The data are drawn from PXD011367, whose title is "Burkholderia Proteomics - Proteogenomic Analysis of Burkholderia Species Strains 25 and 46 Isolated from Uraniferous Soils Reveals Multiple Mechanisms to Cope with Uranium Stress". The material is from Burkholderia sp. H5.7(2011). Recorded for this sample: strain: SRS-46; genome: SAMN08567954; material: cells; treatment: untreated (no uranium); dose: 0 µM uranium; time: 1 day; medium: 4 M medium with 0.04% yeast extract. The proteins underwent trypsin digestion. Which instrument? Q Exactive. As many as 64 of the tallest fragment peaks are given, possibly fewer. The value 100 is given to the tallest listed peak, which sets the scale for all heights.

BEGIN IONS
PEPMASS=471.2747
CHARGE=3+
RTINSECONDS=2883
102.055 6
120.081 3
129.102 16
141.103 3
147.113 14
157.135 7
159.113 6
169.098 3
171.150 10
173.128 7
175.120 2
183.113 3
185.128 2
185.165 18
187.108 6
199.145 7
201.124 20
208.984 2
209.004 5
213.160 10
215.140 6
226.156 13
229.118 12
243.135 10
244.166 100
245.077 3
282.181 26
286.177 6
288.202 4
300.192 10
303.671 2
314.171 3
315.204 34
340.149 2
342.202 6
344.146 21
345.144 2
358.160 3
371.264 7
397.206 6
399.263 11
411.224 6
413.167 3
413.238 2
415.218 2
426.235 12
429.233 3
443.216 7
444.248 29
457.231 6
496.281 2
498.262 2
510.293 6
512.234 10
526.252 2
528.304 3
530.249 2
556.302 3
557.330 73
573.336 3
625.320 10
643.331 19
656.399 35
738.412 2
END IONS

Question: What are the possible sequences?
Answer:
  LSVVEDIVLEAPK, probability 99%

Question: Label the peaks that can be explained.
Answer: 102.055: imm. E, 129.102: y1-H2O+, 141.103: int. AP-CO, 147.113: y1+, 159.113: int. SV-CO, 169.098: int. AP, 171.150: int. VV-CO, 173.128: a2+, 183.113: b2-H2O+, 185.165: int. IV-CO, 187.108: int. SV, 199.145: int. VV, 201.124: b2+, 213.160: int. IV, 215.140: int. LE-CO, 226.156: y2-H2O+, 229.118: int. VE, 243.135: int. LE, 244.166: y2+, 245.077: int. ED, 282.181: b3-H2O+, 286.177: int. SVV, 300.192: b3+, 314.171: int. LEA, 315.204: y3+, 340.149: int. EDI-H2O, 342.202: int. VLE, 344.146: int. VED, 358.160: int. EDI, 371.264: a4+, 399.263: b4+, 411.224: int. LEAP, 413.238: int. VLEA, 415.218: int. SVVE, 426.235: y4-H2O+, 443.216: int. VVED, 444.248: y4+, 457.231: int. VEDI, 510.293: b5-H2O+, 528.304: b5+, 557.330: y5+, 625.320: b6-H2O+, 643.331: b6+, 656.399: y6+, 738.412: b7-H2O+

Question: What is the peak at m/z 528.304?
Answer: The ion b5+ accounts for m/z 528.304: the first 5 residues (LSVVE), charge 1+.

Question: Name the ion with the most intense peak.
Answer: Peak m/z 244.166 -> y2+: the last 2 residues (PK), charge 1+.

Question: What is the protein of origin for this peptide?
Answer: Large ribosomal subunit protein uL4 (rplD, A0A103QPZ1, Burkholderia ubonensis), residues 123 to 135.